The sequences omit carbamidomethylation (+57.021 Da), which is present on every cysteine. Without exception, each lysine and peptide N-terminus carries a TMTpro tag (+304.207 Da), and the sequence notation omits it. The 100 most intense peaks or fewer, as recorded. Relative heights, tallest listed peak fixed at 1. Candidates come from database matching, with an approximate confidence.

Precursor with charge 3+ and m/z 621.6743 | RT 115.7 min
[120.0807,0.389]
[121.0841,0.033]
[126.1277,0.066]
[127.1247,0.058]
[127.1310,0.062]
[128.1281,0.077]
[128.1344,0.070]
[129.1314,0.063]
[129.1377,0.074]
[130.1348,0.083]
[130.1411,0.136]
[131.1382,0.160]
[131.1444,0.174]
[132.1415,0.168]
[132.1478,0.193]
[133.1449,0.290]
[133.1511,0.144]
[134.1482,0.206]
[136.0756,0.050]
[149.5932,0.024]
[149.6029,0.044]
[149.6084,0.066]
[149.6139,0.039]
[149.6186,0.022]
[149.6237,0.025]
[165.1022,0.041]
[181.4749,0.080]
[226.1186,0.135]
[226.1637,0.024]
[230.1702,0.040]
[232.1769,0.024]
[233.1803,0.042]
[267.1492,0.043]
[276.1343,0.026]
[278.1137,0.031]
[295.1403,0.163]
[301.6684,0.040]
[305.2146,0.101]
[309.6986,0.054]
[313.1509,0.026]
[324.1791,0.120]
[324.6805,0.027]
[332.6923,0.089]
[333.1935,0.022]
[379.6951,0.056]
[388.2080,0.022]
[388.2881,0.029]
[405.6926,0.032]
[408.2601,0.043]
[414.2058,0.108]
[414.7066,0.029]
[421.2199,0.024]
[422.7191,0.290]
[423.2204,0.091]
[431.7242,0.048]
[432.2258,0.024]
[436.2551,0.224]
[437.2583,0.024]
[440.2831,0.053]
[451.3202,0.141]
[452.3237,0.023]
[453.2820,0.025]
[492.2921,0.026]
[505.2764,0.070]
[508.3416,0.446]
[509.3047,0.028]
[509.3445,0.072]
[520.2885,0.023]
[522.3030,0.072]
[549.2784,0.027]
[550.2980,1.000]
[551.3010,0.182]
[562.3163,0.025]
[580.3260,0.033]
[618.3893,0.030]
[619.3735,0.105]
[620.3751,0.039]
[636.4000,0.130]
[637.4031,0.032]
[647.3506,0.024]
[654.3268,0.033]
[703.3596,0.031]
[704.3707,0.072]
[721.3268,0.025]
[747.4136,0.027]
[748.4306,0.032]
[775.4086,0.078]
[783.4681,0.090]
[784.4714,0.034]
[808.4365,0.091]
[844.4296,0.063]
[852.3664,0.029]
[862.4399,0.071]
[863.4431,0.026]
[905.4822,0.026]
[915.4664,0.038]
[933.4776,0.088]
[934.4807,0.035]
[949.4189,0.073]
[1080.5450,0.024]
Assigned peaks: 451.3202 = y1 +K; 226.1637 = y1++; 508.3416 = y2 +G; 636.4000 = y3 +Q; 783.4681 = y4 +F; 436.2551 = b1 +M; 550.2980 = b2 +N; 647.3506 = b3 +P; 775.4086 = b4 +Q; 862.4399 = b5 +S; 933.4776 = b6 +A; 1080.5450 = b7 +F; 618.3893 = y3-H2O; 619.3735 = y3-NH3; 844.4296 = b5-H2O; 915.4664 = b6-H2O; 408.2601 = a1; 522.3030 = a2; 747.4136 = a4; 905.4822 = a6; 226.1186 = internal PQ; 276.1343 = internal FQ; 295.1403 = internal PQS-H2O; 313.1509 = internal PQS; 120.0807 = immonium F; 305.2146 = cleaved tag; 126.1277 = reporter; 127.1247 = reporter; 127.1310 = reporter; 128.1281 = reporter; 128.1344 = reporter; 129.1314 = reporter; 129.1377 = reporter; 130.1348 = reporter; 130.1411 = reporter; 131.1382 = reporter; 131.1444 = reporter; 132.1415 = reporter; 132.1478 = reporter; 133.1449 = reporter; 133.1511 = reporter; 134.1482 = reporter; 121.0841 = immonium F M+1; 437.2583 = b1 M+1; 452.3237 = y1 M+1; 509.3445 = y2 M+1; 551.3010 = b2 M+1; 620.3751 = y3-NH3 M+1; 637.4031 = y3 M+1; 784.4714 = y4 M+1; 863.4431 = b5 M+1; 934.4807 = b6 M+1
Best hit: MNPQSAFFQGK
Estimated probability: 0.99
PTMs: only the fixed ones
Calculated mass: 1862.0006 Da
Precursor mass error: +0.3 ppm
Backbone bonds with an ion: 10 of 10
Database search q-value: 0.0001
Observed mass: 1862.001 Da

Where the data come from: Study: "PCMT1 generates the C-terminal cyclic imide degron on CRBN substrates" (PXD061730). Species in the dataset: Homo sapiens and Mus musculus. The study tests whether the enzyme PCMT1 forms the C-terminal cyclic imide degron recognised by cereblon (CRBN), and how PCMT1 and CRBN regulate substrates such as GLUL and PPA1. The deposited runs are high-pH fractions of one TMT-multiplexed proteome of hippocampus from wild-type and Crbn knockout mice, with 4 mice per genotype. Sample conditions: run type: fraction series; material: hippocampus; tmt channels: wild type and Crbn knockout mice (4 each); fraction: 7. Peptides were generated by digestion with trypsin. Instrument: Orbitrap Eclipse; fragmentation: HCD.